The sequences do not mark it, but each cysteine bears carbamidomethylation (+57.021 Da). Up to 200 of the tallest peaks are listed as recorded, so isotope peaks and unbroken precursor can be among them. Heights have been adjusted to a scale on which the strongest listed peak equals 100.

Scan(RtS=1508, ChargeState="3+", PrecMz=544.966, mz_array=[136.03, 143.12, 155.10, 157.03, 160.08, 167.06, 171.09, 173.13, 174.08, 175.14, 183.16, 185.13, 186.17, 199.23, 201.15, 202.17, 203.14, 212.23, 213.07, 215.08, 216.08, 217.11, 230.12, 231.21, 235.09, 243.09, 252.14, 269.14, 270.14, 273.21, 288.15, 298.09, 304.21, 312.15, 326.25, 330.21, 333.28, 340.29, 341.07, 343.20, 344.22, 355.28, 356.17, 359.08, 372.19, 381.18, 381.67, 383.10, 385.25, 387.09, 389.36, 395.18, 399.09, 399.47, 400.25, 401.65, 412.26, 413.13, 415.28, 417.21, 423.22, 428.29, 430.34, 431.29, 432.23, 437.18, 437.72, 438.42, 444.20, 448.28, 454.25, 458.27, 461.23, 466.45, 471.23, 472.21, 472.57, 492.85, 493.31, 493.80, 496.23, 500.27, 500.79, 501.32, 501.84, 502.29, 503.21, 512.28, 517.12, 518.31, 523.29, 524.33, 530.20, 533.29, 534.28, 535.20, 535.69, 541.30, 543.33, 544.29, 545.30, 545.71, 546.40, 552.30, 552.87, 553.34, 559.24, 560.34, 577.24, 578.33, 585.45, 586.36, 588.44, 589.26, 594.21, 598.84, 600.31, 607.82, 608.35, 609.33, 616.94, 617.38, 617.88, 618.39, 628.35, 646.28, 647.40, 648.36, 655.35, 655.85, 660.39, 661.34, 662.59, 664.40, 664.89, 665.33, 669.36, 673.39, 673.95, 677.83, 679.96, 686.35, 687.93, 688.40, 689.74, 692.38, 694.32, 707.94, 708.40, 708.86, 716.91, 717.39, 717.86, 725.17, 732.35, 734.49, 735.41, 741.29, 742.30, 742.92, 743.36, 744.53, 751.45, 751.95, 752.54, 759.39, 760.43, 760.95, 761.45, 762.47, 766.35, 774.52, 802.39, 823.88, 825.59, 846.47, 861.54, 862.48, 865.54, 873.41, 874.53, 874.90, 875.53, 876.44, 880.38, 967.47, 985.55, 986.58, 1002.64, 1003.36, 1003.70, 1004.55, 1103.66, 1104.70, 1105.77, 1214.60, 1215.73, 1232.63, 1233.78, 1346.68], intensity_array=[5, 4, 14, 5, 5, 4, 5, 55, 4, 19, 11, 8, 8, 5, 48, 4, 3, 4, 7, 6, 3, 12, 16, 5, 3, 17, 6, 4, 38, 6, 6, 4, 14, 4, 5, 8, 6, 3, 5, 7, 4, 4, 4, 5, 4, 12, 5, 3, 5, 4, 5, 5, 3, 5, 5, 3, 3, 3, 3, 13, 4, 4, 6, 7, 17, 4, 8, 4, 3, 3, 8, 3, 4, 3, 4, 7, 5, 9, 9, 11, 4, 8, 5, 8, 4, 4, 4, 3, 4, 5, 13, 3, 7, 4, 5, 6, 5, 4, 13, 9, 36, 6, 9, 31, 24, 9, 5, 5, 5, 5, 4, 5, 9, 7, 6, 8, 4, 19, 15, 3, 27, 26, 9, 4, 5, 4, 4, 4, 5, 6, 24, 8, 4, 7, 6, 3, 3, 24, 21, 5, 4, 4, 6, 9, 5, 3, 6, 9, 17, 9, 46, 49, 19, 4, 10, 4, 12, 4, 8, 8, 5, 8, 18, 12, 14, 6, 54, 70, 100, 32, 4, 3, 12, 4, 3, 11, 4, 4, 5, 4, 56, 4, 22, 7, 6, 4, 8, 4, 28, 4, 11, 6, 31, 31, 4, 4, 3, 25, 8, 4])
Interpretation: ISSLETQITDLKER
Match confidence: 0.99
PTMs: none; Molecular formula: C69H121N19O26; Theoretical neutral mass: 1631.8730 Da; Share of listed intensity explained: 39%; Backbone bonds with an ion: 12 of 13; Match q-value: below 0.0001; Species: Nitrosopumilus maritimus; Precursor neutral mass: 1631.876 Da
What each peak is: 173.13: a2; 175.14: y1; 183.16: b2-H2O; 201.15: b2; 270.14: b3-H2O; 288.15: b3; 304.21: y2; 432.23: y3; 437.72: y7++; 492.85: y8-H2O++; 552.30: y9++; 607.82: y10-H2O++; 616.94: y10++; 660.39: y5; 661.34: y5 isotope; 673.39: y11++; 707.94: y12-H2O++; 716.91: y12++; 751.45: y13-H2O++; 759.39: b7; 760.43: y13++; 761.45: y6; 762.47: y6 isotope; 874.53: y7; 985.55: y8-NH3; 986.58: y8-NH3 isotope; 1002.64: y8; 1103.66: y9; 1232.63: y10; 1233.78: y10 isotope

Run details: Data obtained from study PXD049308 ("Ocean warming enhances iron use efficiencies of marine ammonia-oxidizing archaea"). Sample: Nitrosopumilus maritimus SCM1. Sample details: strain: SCM1; material: whole cells; medium: trace metal clean medium with 1 mM ammonia. Peptides were generated by digestion with trypsin. Instrument used: Orbitrap Fusion. Low-resolution MS/MS; allow 0.5 m/z on fragment masses.